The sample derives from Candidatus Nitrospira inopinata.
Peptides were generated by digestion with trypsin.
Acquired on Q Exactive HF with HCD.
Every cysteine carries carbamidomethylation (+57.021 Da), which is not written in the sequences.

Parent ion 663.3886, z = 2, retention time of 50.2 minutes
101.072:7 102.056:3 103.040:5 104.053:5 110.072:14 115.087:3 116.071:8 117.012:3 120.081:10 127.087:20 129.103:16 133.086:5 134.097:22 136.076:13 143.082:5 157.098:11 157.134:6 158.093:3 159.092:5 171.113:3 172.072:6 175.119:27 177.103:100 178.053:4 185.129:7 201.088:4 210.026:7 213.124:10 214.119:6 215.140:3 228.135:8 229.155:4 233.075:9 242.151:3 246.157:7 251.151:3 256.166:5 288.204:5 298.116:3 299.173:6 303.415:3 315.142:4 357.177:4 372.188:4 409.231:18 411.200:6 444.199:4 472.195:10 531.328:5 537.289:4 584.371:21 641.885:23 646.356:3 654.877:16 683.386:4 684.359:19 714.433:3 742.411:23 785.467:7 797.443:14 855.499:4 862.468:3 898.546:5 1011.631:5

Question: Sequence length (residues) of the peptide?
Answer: 11 amino acid residues.

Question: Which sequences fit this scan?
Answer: [Carbamyl]-DRLLAALQQVR, 85%

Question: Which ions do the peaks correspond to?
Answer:
mz,ion
175.12,y1
714.43,y6
785.47,y7
898.55,y8
1011.63,y9
584.37,y10^2+
315.14,b2
683.39,b6
158.09,y1-NH3
298.12,b2-NH3
411.20,b3-NH3
654.88,p-NH3^2+
101.07,immonium Q

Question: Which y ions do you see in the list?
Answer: y1, y6, y7, y8, y9 and y10.